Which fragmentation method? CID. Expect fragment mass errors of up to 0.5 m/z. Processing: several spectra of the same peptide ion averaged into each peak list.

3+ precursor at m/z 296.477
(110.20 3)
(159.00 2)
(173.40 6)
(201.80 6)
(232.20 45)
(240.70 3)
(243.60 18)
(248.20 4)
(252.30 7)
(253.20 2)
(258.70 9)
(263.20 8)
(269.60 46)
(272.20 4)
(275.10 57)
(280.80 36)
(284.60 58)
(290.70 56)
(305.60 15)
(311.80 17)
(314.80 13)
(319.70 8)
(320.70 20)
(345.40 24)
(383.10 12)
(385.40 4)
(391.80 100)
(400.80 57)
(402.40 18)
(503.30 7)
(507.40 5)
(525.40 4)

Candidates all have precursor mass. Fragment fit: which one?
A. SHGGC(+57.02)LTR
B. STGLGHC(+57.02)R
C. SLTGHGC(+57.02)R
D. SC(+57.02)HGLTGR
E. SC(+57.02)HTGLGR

Answer: E

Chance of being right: 0.99
Fragment assignments:
m/z 232.20: y2
m/z 345.40: y3
m/z 173.40: y3(2+)
m/z 402.40: y4
m/z 201.80: y4(2+)
m/z 503.30: y5
m/z 252.30: y5(2+)
m/z 320.70: y6(2+)
m/z 400.80: y7(2+)
m/z 248.20: b2
m/z 272.20: b5(2+)
m/z 311.80: y6-18(2+)
m/z 290.70: p-18(3+)
m/z 110.20: imm H